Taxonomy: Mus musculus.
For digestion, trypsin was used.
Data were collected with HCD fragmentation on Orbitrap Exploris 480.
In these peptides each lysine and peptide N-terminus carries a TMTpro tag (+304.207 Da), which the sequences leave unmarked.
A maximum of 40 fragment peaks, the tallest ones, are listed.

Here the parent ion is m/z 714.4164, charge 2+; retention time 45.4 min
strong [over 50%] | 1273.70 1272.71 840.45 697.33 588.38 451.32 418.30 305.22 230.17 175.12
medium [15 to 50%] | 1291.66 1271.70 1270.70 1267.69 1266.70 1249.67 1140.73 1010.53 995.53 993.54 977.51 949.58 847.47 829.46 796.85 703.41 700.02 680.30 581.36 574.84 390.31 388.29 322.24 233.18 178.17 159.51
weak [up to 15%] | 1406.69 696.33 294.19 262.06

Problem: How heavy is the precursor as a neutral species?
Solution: Result 1426.818 Da; calc: (m/z − 1.00728) × 2.

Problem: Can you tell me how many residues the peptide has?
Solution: 7 amino acid residues.

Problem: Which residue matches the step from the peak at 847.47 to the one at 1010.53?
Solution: That is a gap of 163.06, so it matches tyrosine (Y) (residue mass 163.06).

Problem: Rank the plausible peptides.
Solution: LYSGDHK
Chance of being right: 95%

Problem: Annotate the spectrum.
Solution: 305.22 [whole tag]; 390.31 [a1+]; 418.30 [b1+]; 451.32 [y1+]; 581.36 [b2+]; 588.38 [y2+]; 703.41 [y3+]; 829.46 [y5-H2O+]; 840.45 [b5+]; 847.47 [y5+]; 977.51 [b6+]; 1010.53 [y6+]